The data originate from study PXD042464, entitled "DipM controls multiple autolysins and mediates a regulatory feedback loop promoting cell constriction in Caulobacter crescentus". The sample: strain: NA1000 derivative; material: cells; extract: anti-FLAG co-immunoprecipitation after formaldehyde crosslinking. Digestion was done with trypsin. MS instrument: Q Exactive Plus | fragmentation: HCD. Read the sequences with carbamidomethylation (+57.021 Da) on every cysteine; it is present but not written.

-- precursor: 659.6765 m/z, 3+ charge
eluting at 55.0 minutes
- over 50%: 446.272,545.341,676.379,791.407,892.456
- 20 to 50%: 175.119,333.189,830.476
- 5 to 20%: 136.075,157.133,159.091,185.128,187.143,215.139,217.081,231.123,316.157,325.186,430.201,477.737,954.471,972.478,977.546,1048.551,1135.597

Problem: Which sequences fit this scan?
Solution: KHEFLDTTLTDMVLSAR (very strong, 99%)

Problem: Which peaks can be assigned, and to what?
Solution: 175.12 = y(1)+, 187.14 = internal-TL-CO, 215.14 = internal-TL, 217.08 = internal-DT, 333.19 = y(3)+, 446.27 = y(4)+, 477.74 = b(8)-H2O++, 545.34 = y(5)+, 676.38 = y(6)+, 791.41 = y(7)+, 892.46 = y(8)+, 954.47 = b(8)-H2O+, 972.48 = b(8)+

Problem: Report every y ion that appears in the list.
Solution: y1, y3, y4, y5, y6, y7 and y8.

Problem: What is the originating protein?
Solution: Potassium binding protein Kbp (CCNA_02779, A0A0H3C9Z0), residues 205 to 221.

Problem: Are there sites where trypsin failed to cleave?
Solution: The chain stayed uncut after K1, which makes 1.

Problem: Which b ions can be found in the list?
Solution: b8.